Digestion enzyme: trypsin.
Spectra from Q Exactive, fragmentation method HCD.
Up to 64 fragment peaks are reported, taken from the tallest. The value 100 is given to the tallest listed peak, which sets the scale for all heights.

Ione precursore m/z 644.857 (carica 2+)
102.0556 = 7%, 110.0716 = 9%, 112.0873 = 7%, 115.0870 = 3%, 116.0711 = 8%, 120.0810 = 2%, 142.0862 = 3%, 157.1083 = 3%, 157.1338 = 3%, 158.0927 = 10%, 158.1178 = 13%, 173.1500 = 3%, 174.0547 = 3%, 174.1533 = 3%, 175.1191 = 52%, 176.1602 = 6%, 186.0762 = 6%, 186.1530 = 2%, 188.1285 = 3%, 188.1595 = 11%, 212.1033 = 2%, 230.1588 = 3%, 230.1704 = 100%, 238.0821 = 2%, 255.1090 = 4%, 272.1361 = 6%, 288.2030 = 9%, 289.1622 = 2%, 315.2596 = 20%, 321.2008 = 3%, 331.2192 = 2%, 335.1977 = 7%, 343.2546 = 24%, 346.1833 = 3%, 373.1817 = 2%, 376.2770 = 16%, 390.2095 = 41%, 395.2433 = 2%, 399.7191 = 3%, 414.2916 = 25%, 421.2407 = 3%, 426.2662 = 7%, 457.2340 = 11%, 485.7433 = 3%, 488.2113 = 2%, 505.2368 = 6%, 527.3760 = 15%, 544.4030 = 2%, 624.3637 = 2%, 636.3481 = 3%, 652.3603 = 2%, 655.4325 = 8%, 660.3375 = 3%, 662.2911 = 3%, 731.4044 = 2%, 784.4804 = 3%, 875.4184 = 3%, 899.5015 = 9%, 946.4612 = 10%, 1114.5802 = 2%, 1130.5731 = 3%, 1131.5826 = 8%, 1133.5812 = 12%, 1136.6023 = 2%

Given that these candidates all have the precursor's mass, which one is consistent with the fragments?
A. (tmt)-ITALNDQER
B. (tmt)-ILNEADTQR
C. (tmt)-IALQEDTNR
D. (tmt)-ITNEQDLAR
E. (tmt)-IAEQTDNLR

Option C. Matched b and y ions: 4 for A, 4 for B, 12 for C, 4 for D and 7 for E.

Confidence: confident
Assigned peaks: 102.0556 (imm(E)) | 112.0873 (imm(R-NH3)) | 157.1083 (y1-H2O) | 158.0927 (y1-NH3) | 175.1191 (y1) | 230.1704 (whole tag) | 272.1361 (y2-NH3) | 289.1622 (y2) | 315.2596 (a1) | 343.2546 (b1) | 373.1817 (y3-NH3) | 390.2095 (y3) | 414.2916 (b2) | 488.2113 (y4-NH3) | 505.2368 (y4) | 527.3760 (b3) | 636.3481 (precursor-NH3 2+) | 655.4325 (b4) | 784.4804 (b5) | 875.4184 (y7) | 899.5015 (b6) | 946.4612 (y8)